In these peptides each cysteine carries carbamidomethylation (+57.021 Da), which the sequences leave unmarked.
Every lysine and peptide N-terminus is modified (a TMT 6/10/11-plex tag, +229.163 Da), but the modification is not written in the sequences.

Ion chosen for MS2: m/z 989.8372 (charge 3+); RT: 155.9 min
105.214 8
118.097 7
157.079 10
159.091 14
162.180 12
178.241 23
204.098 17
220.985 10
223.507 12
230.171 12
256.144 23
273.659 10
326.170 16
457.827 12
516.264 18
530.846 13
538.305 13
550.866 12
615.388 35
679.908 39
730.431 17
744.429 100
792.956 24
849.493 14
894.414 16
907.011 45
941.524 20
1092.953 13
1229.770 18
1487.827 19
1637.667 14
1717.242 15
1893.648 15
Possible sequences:
#1 LKTIWEEEPIDCTPPWYFGQ (confidence 99%)
Chemical formula: C134[13C]8H205N27[15N]2O38S | Calculated mass: 2966.4930 Da | Error: -1.1 ppm | Share of listed intensity explained: 58% | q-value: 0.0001 | Organism: Felis catus | Neutral mass: 2966.490 Da | Order not shown by the fragments: L1-I4, C12-T13, P14-F18, G19-Q20
Fragment matches: 744.429 -> b8++ | 907.011 -> b11++ | 679.908 -> b7++ | 615.388 -> b6++ | 792.956 -> b9++ | 1229.770 -> b6 | 204.098 -> y2 | 326.170 -> int PID | 894.414 -> y7 | 849.493 -> b10++ | 159.091 -> imm. W | 457.827 -> b4++ | 230.171 -> cleaved tag | 550.866 -> b5++

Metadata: The sample material stems from Felis catus. Sample conditions: material: kidney medulla. Peptides were produced with trypsin as the protease. Note that the instrument was Orbitrap Fusion Lumos.